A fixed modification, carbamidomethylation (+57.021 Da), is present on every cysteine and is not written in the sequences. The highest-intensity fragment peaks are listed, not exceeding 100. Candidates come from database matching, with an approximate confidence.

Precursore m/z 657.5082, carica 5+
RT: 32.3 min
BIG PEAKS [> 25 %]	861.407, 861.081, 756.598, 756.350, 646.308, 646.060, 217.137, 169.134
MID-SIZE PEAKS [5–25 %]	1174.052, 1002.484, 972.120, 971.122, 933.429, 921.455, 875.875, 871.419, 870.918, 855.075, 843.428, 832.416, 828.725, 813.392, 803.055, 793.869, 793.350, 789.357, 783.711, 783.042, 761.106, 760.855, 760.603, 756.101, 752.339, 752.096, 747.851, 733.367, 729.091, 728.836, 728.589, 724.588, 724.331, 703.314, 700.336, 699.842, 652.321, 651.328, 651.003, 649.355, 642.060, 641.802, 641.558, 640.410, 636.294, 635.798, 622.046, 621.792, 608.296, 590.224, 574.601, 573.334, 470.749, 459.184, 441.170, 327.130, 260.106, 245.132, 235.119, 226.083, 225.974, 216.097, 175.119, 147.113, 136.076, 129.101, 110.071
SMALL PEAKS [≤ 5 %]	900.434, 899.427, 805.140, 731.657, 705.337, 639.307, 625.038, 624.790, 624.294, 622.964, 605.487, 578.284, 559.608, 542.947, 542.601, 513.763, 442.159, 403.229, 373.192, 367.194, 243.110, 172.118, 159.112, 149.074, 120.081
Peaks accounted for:
| m/z | ion |
|---|---|
| 110.071 | immonium H |
| 136.076 | immonium Y |
| 175.119 | y1 |
| 217.137 | a2 |
| 245.132 | b2 |
| 367.194 | y6^2 |
| 373.192 | b3 |
| 403.229 | y3 |
| 459.184 | int. QNTD |
| 513.763 | y9^2 |
| 542.601 | y14^3 |
| 573.334 | y5 |
| 578.284 | y10^2 |
| 635.798 | y11^2 |
| 636.294 | y11^2 M+1 |
| 699.842 | y12^2 |
| 703.314 | b6 |
| 733.367 | y6 |
| 783.042 | y20^3 |
| 813.392 | y14^2 |
| 828.725 | y21^3 |
| 861.081 | y22^3 |
| 870.918 | y15^2 |
| 871.419 | y15^2 M+1 |
| 899.427 | y23^3 |
| 971.122 | y25^3 |
| 1174.052 | y20^2 |
Candidate: IMQNTDPHSQEYVDNLKDEGHVCGIIDR
Probability: 0.99
Mods: only the fixed ones
Monoisotopic mass: 3282.5034 Da
Precursor error: +0.4 ppm
Matched intensity: 24%
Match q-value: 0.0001
Precursor neutral mass: 3282.505 Da
Stretches of unproven order: I1-M2, N4-T5, S9-V13, N15-L16, G20-V22, G24-I25, I26-D27

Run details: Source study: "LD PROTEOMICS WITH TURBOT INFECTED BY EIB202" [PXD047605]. Sample: Scophthalmus maximus. Experimental condition: material: liver lipid droplets; time: 48 hours post-injection; treatment: PBS injection (control). The protease used was trypsin. Instrument: Q Exactive HF; fragmentation: HCD.